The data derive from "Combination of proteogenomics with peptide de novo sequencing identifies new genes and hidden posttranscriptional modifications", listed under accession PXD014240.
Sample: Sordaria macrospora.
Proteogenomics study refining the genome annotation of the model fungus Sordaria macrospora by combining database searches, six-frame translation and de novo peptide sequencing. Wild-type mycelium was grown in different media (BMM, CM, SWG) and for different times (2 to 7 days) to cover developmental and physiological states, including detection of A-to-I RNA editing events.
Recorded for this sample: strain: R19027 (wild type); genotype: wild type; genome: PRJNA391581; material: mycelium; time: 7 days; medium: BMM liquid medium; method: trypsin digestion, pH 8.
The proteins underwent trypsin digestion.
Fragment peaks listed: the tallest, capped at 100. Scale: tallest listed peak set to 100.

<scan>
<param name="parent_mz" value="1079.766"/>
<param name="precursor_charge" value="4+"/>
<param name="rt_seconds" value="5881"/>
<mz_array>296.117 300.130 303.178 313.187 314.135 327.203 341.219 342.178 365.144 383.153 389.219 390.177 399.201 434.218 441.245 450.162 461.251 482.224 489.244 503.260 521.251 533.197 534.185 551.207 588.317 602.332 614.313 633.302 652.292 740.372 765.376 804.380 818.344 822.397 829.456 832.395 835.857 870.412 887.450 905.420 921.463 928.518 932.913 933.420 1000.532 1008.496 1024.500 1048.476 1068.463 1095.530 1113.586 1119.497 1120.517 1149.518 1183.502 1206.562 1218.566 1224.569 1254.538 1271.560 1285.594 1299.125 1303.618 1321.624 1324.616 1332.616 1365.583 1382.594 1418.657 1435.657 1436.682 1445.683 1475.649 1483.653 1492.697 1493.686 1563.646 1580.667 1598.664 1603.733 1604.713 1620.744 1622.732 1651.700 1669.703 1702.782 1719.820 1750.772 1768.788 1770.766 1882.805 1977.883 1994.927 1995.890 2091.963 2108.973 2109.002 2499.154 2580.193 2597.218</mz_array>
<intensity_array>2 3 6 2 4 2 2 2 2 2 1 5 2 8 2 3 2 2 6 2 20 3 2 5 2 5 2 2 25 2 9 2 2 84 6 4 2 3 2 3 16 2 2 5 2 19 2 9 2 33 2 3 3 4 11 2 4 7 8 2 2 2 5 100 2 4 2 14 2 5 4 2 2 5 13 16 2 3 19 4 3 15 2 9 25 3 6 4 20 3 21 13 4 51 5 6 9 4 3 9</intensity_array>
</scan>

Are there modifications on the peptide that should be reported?
No reportable modification.

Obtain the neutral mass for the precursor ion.
The neutral mass is 4315.035 Da, from (m/z − 1.00728) × 4.

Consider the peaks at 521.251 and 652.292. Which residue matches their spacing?
Subtraction gives 131.041, which matches the residue mass of methionine (M) (131.040).

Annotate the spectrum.
ion	m/z
y3 +AGR	303.178
y4 +M	434.218
y5 +S	521.251
y6 +M	652.292
y7 +L	765.376
y8 +G	822.397
y9 +V	921.463
y10 +S	1008.496
y11 +S	1095.530
y12 +E	1224.569
y13 +P	1321.624
y14 +N	1435.657
y15 +G	1492.697
y16 +Q	1620.744
y17 +V	1719.820
b4	450.162
b5 +T	551.207
b8 +PTR	905.420
b9 +Y	1068.463
b10 +D	1183.502
b11 +A	1254.538
b12 +Q	1382.594
b13 +T	1483.653
b14 +D	1598.664
b15 +A	1669.703
b16 +V	1768.788
b17 +N	1882.805
b18 +I	1995.890
b19 +I	2109.002
b23	2597.218
b23^2+	1299.125
y8-18	804.380
y12-18	1206.562
y13-18	1303.618
y14-17	1418.657
y15-17	1475.649
y16-17	1603.733
y17-17	1702.782
b5-18	533.197
b5-17	534.185
b12-17	1365.583
b14-18	1580.667
b15-18	1651.700
b16-18	1750.772
b17-18^2+	932.913
b18-18	1977.883
b19-17	2091.963
b23-17	2580.193
int. QGN	300.130
int. NVV	313.187
int. PES	314.135
int. VNI	327.203
int. NII	341.219
int. QNV	342.178
int. IFQ	389.219
int. FQN	390.177
int. VQGN	399.201
int. QNVV	441.245
int. FQNV	489.244
int. IFQN	503.260
int. PTRYD	633.302

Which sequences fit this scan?
NGDYTPTRYDAQTDAVNIIFQNVVQGNPESSVGLMSMAGR, 99%

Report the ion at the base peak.
The peak at m/z 1321.624 comes from y13, that is, the last 13 residues (PESSVGLMSMAGR), charge 1+.

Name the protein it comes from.
VWFA domain-containing protein (SMACR_00467, A0A8S9A381), residues 18 to 57.

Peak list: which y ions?
y3, y4, y5, y6, y7, y8, y9, y10, y11, y12, y13, y14, y15, y16 and y17.